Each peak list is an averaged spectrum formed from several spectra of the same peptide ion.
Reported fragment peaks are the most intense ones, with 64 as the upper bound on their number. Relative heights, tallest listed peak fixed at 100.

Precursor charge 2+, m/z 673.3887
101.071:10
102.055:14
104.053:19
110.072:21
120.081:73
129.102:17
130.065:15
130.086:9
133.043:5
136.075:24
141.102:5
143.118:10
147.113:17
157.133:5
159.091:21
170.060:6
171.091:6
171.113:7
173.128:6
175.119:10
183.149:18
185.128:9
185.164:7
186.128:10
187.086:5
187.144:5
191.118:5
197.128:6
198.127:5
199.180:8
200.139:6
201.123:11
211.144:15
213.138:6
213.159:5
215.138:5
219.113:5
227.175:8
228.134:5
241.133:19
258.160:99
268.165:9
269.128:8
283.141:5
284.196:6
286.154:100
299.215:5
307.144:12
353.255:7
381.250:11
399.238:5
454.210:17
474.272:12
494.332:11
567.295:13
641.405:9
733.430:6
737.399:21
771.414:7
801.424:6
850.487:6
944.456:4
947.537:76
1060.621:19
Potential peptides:
- WVIPIGLLFC[Carbamidomethyl]K - 99%
Mods: carbamidomethylation on C10 | Molecular formula: C67H104N14O13S | Share of listed intensity explained: 69% | Bonds covered: 8 of 10 | From protein: Serotransferrin (Tf, Q921I1) | Residues: 147-157
Marked peaks: 147.113 = y1 +K | 307.144 = y2 +C[Carbamidomethyl] | 454.210 = y3 +F | 567.295 = y4 +L | 737.399 = y6 +GL | 850.487 = y7 +I | 947.537 = y8 +P | 474.272 = y8++ | 1060.621 = y9 +I | 286.154 = b2 +WV | 399.238 = b3 +I | 129.102 = y1-H2O | 130.086 = y1-NH3 | 258.160 = a2 | 143.118 = IG-CO internal | 171.113 = IG internal | 183.149 = IP-CO internal | 185.164 = VI-CO internal | 199.180 = LL-CO internal | 211.144 = IP internal | 213.159 = VI internal | 227.175 = LL internal | 268.165 = PIG internal | 284.196 = IGL internal | 381.250 = IPIG internal | 494.332 = PIGLL internal | 641.405 = PIGLLF internal | 120.081 = imm F | 133.043 = imm C(cam) | 159.091 = imm W

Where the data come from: Sample: Mus musculus. Frag. method: HCD.